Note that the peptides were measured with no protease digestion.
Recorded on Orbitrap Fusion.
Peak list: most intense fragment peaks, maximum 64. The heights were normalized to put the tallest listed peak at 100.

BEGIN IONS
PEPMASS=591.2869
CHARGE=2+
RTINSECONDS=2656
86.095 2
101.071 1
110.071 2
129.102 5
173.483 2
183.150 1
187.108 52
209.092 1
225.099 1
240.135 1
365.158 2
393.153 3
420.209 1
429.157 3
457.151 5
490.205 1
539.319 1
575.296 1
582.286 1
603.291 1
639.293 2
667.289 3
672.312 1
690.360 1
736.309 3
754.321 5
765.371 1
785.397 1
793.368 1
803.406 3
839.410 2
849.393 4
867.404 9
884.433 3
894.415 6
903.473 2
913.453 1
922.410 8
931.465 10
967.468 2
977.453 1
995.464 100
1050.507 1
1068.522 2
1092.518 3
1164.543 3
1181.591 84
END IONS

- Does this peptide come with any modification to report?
  Yes, specifically oxidation on M2.

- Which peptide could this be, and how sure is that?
  GM(ox)DHPISLQPA
Confidence: secure, 99%

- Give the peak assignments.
  187.108 = y2 | 457.151 = b4 | 667.289 = b6 | 754.321 = b7 | 867.404 = b8 | 995.464 = b9 | 1092.518 = b10 | 393.153 = b4-CH4SO | 490.205 = b5-CH4SO | 603.291 = b6-CH4SO | 736.309 = b7-H2O | 803.406 = b8-CH4SO | 849.393 = b8-H2O | 931.465 = b9-CH4SO | 977.453 = b9-H2O | 429.157 = a4 | 639.293 = a6 | 839.410 = a8 | 967.468 = a9 | 582.286 = parent-H2O++ | 539.319 = PISLQ internal | 86.095 = imm. L/I | 101.071 = imm. Q | 110.071 = imm. H

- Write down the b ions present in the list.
  b4, b6, b7, b8, b9 and b10.